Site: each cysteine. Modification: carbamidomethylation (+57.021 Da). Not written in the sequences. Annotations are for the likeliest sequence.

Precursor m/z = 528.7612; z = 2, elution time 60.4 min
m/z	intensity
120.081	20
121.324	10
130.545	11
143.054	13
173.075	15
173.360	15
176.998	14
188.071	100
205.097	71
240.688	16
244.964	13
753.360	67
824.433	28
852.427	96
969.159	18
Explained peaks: 205.097 -> y1, 753.360 -> b7, 852.427 -> b8, 824.433 -> a8, 120.081 -> Imm-F
Leading candidate: KSGEGFFVW
How sure: strong
Formula: C52H69N11O13; Theoretical neutral mass: 1055.5076 Da; Precursor mass error: +0.2 ppm; Matched intensity: 56%; Bonds covered: 2 of 8; Taxon: Ferrimicrobium acidiphilum; Precursor neutral mass: 1055.508 Da

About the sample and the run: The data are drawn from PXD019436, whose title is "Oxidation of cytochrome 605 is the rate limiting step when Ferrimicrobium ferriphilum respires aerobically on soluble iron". The sample was prepared from Ferrimicrobium acidiphilum DSM 19497. Cells lysed in 1% SDS with sonication, reduced with TCEP, alkylated with iodoacetamide, chloroform-methanol precipitated, trypsin digested, SepPak cleaned, basic reverse phase fractionated into 12 fractions; nano C18 LC on Orbitrap Fusion, DDA HCD. Conditions of this sample: strain: DSM 19497; material: cells. Proteins were proteolysed with trypsin. The measurements used Orbitrap Fusion as the mass spectrometer and HCD for fragmentation.